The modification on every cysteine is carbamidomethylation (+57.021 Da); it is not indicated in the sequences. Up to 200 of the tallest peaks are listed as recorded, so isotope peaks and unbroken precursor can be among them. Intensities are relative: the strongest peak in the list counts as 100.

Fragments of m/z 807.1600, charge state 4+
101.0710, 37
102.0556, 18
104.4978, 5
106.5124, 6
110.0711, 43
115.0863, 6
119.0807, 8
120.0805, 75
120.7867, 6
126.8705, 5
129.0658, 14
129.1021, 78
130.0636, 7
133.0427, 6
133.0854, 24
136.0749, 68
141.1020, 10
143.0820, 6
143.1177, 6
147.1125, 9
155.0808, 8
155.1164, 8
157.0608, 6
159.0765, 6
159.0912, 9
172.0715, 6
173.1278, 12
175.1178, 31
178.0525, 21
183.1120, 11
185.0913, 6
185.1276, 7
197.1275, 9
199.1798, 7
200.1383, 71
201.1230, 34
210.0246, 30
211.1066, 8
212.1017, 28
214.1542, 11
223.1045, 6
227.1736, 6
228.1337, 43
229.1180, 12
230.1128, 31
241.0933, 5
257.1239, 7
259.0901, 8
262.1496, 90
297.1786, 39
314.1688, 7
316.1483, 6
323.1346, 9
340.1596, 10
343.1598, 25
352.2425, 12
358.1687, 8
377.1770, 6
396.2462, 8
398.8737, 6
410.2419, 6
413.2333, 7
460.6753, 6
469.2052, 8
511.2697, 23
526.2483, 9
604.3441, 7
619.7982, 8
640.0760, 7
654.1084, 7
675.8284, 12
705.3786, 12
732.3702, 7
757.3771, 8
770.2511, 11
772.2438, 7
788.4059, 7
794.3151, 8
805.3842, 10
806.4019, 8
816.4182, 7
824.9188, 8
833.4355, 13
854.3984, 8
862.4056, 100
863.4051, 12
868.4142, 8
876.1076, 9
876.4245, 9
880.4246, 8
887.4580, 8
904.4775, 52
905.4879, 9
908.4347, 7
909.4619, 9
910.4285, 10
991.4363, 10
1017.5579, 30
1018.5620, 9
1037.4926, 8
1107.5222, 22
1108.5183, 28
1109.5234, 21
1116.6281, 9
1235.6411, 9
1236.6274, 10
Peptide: GATQQ(+0.98)ILDEAERSLHDALCVLAQTVKDSR
Estimated confidence: fair
Competing matches: GATQQILDEAERSLHDALCVLAQTVKDSR with an M+1 precursor, speculative
Deamidation and a 13C precursor both add about 1 Da.
Ions assigned for the leading candidate: 101.0710: a2; 102.0556: Imm-E; 110.0711: Imm-H; 129.0658: b2; 133.0427: Imm-C(cam); 175.1178: y1; 212.1017: b3-H2O; 230.1128: b3; 262.1496: y2; 340.1596: b4-H2O; 358.1687: b4; 377.1770: y3; 469.2052: b5-H2O; 604.3441: y5; 705.3786: y6; 757.3771: b14²⁺; 788.4059: y14²⁺; 816.4182: y7-NH3; 833.4355: y7; 876.1076: y23³⁺; 887.4580: y8-NH3; 904.4775: y8; 905.4879: y8 iso1; 910.4285: b17-NH3²⁺; 1017.5579: y9; 1018.5620: y9 iso1; 1116.6281: y10

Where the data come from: Organism(s): Homo sapiens. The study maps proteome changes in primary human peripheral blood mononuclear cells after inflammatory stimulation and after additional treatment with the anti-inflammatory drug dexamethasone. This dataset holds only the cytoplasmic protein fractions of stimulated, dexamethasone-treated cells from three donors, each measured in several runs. Cytoplasmic protein fraction of PBMCs, tryptic digest, shotgun LC-MS/MS on a Q Exactive. Protease: trypsin. Fragmentation = HCD.